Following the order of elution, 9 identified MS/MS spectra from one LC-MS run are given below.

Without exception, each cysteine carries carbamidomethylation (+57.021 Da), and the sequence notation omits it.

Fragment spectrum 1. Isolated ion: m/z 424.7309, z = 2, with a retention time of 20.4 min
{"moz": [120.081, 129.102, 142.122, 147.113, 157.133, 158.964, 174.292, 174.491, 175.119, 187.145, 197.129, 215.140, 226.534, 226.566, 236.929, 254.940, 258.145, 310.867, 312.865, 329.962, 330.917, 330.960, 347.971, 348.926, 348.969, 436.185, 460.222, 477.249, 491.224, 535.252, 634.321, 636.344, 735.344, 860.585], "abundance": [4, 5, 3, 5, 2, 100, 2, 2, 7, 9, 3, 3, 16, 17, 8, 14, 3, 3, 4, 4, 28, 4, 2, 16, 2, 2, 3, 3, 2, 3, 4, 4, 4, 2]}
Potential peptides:
- LTVVCEK [probable, 90%]
Fragment ions: 129.102 y1-H2O+, 147.113 y1+, 187.145 a2+, 197.129 b2-H2O+, 215.140 b2+, 258.145 y2-H2O+, 436.185 y3+, 535.252 y4+, 634.321 y5+

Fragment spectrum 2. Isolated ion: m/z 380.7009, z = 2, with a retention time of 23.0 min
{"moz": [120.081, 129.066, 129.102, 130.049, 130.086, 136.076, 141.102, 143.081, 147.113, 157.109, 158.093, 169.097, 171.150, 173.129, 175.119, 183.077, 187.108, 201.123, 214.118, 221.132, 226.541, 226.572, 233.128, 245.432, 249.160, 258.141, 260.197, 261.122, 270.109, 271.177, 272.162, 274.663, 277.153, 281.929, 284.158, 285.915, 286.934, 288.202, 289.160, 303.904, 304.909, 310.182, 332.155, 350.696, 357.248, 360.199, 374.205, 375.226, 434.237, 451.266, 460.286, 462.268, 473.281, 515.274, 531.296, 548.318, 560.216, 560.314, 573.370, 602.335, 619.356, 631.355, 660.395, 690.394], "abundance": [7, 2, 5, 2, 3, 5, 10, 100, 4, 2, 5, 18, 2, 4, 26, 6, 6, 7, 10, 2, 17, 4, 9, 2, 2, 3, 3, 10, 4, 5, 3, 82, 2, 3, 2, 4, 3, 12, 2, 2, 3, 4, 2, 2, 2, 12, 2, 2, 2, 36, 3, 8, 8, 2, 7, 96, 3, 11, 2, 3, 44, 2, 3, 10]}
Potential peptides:
- [+42.0106]-SASLANR [probable, 90%]
Fragment ions: 130.049 b1+, 157.109 y1-H2O+, 158.093 y1-NH3+, 175.119 y1+, 183.077 b2-H2O+, 270.109 b3-H2O+, 289.160 y2+, 360.199 y3+, 473.281 y4+, 560.314 y5+, 631.355 y6+

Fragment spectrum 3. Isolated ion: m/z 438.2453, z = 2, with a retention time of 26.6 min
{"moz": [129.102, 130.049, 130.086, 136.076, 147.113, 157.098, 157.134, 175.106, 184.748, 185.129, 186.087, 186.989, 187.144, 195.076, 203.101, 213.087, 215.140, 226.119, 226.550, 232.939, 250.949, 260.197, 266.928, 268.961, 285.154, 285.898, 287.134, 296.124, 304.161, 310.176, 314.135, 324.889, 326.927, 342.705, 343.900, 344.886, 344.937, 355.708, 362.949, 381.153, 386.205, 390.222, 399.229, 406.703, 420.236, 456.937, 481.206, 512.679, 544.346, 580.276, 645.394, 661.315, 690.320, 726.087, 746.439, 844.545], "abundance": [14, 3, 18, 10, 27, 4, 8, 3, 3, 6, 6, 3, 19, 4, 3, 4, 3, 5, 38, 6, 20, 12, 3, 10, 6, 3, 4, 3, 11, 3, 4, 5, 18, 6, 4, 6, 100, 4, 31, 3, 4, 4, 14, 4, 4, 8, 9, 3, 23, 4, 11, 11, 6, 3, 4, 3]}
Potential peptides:
- [+42.0106]-STTGQVIK [confident, 99%]
Fragment ions: 129.102 y1-H2O+, 130.049 b1+, 130.086 y1-NH3+, 147.113 y1+, 203.101 a2+, 213.087 b2-H2O+, 260.197 y2+, 314.135 b3-H2O+, 544.346 y5+, 645.394 y6+, 746.439 y7+

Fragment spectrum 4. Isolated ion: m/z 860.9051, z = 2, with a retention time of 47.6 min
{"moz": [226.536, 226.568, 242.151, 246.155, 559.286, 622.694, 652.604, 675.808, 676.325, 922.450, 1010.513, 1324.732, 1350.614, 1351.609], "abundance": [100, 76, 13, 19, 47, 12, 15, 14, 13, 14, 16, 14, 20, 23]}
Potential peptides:
- IAGEPEDSSYIPTDAR [probable, 90%]
Fragment ions: 242.151 b3+, 246.155 y2+, 559.286 y5+, 675.808 y12++, 922.450 y8+, 1350.614 y12+, 1351.609 y12+ isotope

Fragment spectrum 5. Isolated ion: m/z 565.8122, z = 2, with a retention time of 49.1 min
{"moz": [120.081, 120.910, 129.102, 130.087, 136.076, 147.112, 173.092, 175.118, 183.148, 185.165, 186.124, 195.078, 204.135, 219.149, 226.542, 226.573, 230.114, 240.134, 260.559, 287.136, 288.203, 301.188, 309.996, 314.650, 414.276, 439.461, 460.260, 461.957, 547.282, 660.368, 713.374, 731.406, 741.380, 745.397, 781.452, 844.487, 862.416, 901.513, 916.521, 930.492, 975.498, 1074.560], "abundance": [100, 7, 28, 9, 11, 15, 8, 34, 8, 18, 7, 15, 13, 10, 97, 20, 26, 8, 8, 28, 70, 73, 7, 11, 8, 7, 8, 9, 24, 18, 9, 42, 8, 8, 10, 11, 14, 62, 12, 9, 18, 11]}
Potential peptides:
- TQGIALSLGDR [confident, 99%]
Fragment ions: 175.118 y1+, 230.114 b2+, 287.136 b3+, 547.282 y5+, 660.368 y6+, 731.406 y7+, 844.487 y8+, 901.513 y9+

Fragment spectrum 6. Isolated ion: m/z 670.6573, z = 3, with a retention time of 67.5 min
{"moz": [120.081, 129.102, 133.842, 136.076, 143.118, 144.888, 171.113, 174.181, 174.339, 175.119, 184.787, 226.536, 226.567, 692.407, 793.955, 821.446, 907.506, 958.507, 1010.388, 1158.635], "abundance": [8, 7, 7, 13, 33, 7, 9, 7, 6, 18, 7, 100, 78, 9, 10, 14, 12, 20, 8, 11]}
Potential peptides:
- AVMENFCSLHEAGLLYR [probable, 90%]
Fragment ions: 120.081 imm(F), 136.076 imm(Y), 143.118 a2+, 171.113 b2+, 175.119 y1+, 692.407 y6+, 821.446 y7+, 958.507 y8+, 1158.635 y10+

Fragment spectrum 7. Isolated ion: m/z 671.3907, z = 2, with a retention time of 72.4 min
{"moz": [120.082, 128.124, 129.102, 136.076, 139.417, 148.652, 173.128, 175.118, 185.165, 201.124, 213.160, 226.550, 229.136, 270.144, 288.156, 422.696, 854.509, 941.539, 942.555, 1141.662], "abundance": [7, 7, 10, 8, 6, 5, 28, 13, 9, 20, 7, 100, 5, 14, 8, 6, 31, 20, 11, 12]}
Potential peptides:
- SLSLSPQVLIER [probable, 90%]
Fragment ions: 173.128 a2+, 175.118 y1+, 185.165 internal VL-CO, 201.124 b2+, 213.160 internal VL, 270.144 b3-H2O+, 288.156 b3+, 854.509 y7+, 941.539 y8+, 1141.662 y10+

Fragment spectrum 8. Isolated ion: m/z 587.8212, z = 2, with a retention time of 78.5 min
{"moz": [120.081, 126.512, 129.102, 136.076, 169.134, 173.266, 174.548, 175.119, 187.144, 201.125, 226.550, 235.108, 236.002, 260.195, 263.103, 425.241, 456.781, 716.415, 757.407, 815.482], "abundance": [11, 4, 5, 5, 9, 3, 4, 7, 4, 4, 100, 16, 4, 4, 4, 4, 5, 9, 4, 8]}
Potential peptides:
- DFPVEVVELK [probable, 90%]
Fragment ions: 120.081 imm(F), 129.102 y1-H2O+, 235.108 a2+, 260.195 y2+, 263.103 b2+, 716.415 y6+, 815.482 y7+

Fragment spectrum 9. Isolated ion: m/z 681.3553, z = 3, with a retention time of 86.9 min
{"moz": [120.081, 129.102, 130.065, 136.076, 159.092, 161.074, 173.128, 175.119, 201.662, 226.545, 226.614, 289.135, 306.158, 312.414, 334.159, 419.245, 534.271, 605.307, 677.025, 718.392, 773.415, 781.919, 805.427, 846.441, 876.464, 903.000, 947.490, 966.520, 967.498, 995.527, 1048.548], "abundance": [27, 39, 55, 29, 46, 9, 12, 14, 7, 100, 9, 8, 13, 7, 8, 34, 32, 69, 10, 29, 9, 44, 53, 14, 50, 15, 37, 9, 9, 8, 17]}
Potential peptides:
- LKQQYFWTAASLADIMR [confident, 99%]
Fragment ions: 120.081 imm(F), 136.076 imm(Y), 159.092 imm(W), 175.119 y1+, 289.135 y2-NH3+, 306.158 y2+, 419.245 y3+, 534.271 y4+, 605.307 y5+, 718.392 y6+, 805.427 y7+, 876.464 y8+, 947.490 y9+, 1048.548 y10+

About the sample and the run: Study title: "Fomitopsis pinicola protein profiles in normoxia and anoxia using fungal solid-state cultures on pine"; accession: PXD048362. The analysed material came from Fomitopsis pinicola. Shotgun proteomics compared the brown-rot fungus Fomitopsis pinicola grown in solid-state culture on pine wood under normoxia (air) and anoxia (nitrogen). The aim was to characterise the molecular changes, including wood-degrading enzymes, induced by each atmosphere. Proteins were cut into peptides with trypsin. What were the spectra measured on? Orbitrap Exploris 480.